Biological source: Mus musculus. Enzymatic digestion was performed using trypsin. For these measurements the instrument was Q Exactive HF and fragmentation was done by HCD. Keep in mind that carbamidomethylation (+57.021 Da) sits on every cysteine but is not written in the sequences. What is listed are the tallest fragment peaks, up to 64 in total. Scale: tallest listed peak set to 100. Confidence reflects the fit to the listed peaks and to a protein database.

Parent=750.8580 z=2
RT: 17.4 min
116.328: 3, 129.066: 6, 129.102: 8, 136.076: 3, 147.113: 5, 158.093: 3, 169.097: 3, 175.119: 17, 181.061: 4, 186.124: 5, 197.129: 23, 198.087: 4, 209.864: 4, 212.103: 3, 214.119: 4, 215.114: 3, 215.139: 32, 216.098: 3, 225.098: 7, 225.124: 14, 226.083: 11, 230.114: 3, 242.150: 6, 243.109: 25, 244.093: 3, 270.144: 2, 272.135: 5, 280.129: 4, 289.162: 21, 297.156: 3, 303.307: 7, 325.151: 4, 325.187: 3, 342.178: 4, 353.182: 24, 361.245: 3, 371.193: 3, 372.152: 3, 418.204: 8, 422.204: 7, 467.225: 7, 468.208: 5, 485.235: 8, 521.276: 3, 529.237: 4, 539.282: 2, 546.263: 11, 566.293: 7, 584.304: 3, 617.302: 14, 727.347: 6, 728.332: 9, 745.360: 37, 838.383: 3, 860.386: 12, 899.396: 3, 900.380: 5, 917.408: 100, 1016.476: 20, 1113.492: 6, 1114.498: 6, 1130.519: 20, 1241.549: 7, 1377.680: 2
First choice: EIQNVGDQAQENR, probability 99%
Modified residues: none | Formula: C59H97N21O25 | Theoretical neutral mass: 1499.6964 Da | Precursor error: +3.3 ppm | Matched intensity: 78% | Bonds covered: 10 of 12 | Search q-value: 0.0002 | From protein: Polymeric immunoglobulin receptor (Pigr, O70570) | Species: Mus musculus | Neutral mass: 1499.701 Da | Order taken from the database: E1-Q3
Fragment assignments: y1-NH3 = 158.093 | y1 = 175.119 | internal NV-CO = 186.124 | internal NV = 214.119 | internal QN-CO = 215.114 | a2 = 215.139 | internal DQ-CO = 216.098 | b2-H2O = 225.124 | internal IQ = 242.150 | internal QN = 243.109 | internal DQ = 244.093 | y2-NH3 = 272.135 | y2 = 289.162 | internal QNV = 342.178 | b3-H2O = 353.182 | b3 = 371.193 | internal QEN = 372.152 | y3 = 418.204 | b4-H2O = 467.225 | b4-NH3 = 468.208 | b4 = 485.235 | y4-NH3 = 529.237 | y4 = 546.263 | b5-H2O = 566.293 | b5 = 584.304 | y5 = 617.302 | y6-H2O = 727.347 | y6-NH3 = 728.332 | y6 = 745.360 | y7 = 860.386 | y8-H2O = 899.396 | y8-NH3 = 900.380 | y8 = 917.408 | y9 = 1016.476 | y10-NH3 = 1113.492 | y10-NH3 13C = 1114.498 | y10 = 1130.519 | y11-NH3 = 1241.549